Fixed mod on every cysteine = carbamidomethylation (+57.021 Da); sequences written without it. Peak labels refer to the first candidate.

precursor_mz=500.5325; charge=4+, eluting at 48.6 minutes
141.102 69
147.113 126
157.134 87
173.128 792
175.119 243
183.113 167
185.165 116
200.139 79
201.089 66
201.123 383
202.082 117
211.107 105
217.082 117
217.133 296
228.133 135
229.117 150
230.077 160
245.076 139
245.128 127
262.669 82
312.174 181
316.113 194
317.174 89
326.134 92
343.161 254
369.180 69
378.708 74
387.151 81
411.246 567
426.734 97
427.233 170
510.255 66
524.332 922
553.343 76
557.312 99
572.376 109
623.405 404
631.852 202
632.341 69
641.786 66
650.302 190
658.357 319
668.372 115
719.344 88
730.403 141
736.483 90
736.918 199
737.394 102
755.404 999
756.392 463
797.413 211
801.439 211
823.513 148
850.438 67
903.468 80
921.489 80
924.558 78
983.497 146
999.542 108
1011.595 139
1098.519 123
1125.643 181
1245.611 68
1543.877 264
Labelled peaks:
- 175.119: y1
- 200.139: a2
- 211.107: b2-NH3
- 228.133: b2
- 262.669: y4 2+
- 312.174: y2
- 326.134: b3-NH3
- 343.161: b3
- 411.246: y3
- 510.255: b5-NH3
- 524.332: y4
- 623.405: y5
- 631.852: y11 2+
- 736.483: y6
- 736.918: y13 2+
- 823.513: y7
- 924.558: y8
- 1011.595: y9
- 1125.643: y10
- 1245.611: b12-H2O
- 1543.877: y14
Putative peptide: LNDLAPLHNSTSLVIVHR 99%
Modified residues: none; Formula: C88H147N27O26; Monoisotopic mass: 1998.1011 Da; Precursor mass error: -0.1 ppm; Explained intensity: 37%; Cleavages seen: 15 of 17; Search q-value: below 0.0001; Protein: Probable acetate kinase (SMACR_04303, A0A8S8ZY34); Position in protein: 146-163; Organism: Sordaria macrospora; Neutral mass: 1998.101 Da; Residues whose order the peaks leave open: L1-N2, P6-L7

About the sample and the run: Sample source (organism): Sordaria macrospora. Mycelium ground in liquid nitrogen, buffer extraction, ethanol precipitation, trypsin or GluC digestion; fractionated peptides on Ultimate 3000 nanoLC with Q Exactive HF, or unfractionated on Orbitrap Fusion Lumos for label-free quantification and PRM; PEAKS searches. Sample conditions: strain: R19027 (wild type); genotype: wild type; genome: PRJNA391581; material: mycelium; time: 7 days; medium: BMM liquid medium; method: trypsin digestion, pH 8. Digestion enzyme: trypsin.